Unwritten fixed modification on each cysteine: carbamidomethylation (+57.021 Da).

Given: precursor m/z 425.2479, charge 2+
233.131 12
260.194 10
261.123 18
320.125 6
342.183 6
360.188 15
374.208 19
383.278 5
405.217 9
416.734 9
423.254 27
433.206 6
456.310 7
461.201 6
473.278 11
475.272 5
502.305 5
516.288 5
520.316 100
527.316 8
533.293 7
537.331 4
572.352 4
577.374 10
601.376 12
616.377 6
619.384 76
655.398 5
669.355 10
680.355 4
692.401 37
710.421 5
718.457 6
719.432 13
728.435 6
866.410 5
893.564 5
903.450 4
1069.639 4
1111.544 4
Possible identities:
  MVVPYIK | 99%
Molecular formula: C41H68N8O9S
Error: -2.1 ppm
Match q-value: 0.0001
Residues the ladder does not order: I6-K7
Fragment ions:
- y2, 260.19
- y3, 423.25
- y4, 520.32
- y5, 619.38
- y6, 718.46
- y4-H2O, 502.31
- prec-NH3^2, 416.73
- int(PY-CO), 233.13
- int(PY), 261.12
- int(PYI), 374.21
- int(VPYI), 473.28

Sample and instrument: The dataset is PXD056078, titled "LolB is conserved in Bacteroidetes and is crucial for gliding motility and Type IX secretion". The sample material stems from Flavobacterium johnsoniae. Cleavage enzyme: trypsin. The data come from timsTOF Pro.